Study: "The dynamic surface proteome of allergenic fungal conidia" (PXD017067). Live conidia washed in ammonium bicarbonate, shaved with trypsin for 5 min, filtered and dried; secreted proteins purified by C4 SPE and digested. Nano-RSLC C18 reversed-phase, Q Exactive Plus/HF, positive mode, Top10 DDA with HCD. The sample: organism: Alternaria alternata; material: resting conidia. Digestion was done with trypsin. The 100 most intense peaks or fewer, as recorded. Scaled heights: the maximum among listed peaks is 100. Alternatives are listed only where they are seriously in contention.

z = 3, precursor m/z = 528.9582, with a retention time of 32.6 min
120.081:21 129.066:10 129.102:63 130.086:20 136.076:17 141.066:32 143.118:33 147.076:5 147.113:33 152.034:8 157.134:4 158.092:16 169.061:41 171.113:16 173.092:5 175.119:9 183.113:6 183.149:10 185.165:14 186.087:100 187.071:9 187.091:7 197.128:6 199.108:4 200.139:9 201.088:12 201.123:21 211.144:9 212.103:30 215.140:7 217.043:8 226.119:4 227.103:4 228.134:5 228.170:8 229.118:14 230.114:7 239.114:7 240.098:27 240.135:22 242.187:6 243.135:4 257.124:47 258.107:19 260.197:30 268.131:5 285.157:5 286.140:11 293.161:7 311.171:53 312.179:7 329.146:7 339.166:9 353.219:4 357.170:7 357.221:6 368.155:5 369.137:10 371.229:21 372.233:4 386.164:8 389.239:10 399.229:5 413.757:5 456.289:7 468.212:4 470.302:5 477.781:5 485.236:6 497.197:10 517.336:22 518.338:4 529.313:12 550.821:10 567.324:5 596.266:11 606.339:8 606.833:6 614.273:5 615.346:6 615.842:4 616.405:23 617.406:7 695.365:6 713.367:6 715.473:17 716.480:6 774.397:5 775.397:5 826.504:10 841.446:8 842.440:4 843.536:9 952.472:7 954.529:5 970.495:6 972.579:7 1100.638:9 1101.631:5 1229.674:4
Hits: {"ANAVEGAEQVVKEIK": "firm"}
Modifications: none
Mass error: +0.6 ppm
Bonds covered: 12 of 14
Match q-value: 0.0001
Annotation:
147.113 y1+
260.197 y2+
389.239 y3+
517.336 y4+
616.405 y5+
715.473 y6+
843.536 y7+
972.579 y8+
1100.638 y10+
550.821 y10++
1229.674 y11+
615.346 y11++
186.087 b2+
257.124 b3+
485.236 b5+
129.102 y1-H2O+
130.086 y1-NH3+
242.187 y2-H2O+
371.229 y3-H2O+
826.504 y7-NH3+
413.757 y7-NH3++
477.781 y8-H2O++
606.339 y11-H2O++
169.061 b2-NH3+
239.114 b3-H2O+
240.098 b3-NH3+
339.166 b4-NH3+
468.212 b5-NH3+
596.266 b7-NH3+
158.092 a2+
129.066 internal GA
143.118 internal AV-CO
171.113 internal AV
173.092 internal AE-CO
187.071 internal EG
200.139 internal QV-CO
201.088 internal AE
201.123 internal VE-CO
215.140 internal EI-CO
228.134 internal QV
228.170 internal VK
229.118 internal VE
230.114 internal EQ-CO
243.135 internal EI
258.107 internal EQ
268.131 internal VEG-H2O
285.157 internal NAV
286.140 internal VEG
329.146 internal AEQ
470.302 internal VKEI
187.091 b2+ isotope
372.233 y3-H2O+ isotope
518.338 y4+ isotope
615.842 y11++ isotope
617.406 y5+ isotope
716.480 y6+ isotope
1101.631 y10+ isotope